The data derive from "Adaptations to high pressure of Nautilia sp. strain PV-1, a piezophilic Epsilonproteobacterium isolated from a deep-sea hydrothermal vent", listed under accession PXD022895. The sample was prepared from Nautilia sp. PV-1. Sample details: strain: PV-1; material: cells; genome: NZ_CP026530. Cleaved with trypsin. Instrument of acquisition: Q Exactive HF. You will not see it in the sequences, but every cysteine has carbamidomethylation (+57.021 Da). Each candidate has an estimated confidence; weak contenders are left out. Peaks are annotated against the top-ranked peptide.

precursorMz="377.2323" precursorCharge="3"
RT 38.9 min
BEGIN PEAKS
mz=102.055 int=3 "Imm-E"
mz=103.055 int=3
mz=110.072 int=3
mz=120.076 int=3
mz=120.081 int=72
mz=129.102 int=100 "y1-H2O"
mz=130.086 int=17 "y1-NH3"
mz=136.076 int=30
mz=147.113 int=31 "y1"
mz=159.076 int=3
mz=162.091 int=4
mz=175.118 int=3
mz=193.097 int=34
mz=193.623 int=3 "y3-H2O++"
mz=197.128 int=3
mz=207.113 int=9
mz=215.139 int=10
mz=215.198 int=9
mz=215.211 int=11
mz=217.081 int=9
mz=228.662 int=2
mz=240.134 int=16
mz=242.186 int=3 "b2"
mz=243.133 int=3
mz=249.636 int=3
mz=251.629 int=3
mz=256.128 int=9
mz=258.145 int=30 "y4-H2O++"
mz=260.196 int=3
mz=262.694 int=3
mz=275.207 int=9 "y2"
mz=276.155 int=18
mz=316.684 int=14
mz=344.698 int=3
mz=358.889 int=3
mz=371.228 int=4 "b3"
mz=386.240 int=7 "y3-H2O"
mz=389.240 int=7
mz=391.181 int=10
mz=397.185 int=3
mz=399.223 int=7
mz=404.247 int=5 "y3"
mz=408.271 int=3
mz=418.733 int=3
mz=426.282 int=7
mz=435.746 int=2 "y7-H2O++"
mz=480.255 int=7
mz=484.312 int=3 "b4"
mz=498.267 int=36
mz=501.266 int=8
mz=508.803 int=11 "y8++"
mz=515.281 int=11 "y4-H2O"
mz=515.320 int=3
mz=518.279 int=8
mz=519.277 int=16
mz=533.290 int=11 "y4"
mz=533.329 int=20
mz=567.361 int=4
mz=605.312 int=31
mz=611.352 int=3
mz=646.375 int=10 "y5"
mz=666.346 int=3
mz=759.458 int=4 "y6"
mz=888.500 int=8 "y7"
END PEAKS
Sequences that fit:
- IKELLEEKK (prob. 99%)
Modifications: none; Chemical formula: C51H92N12O16; Theoretical neutral mass: 1128.6754 Da; Error: -0.3 ppm; Matched intensity: 37%; Bonds covered: 8 of 8; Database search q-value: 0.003; Observed mass: 1128.675 Da; Order not shown by the fragments: none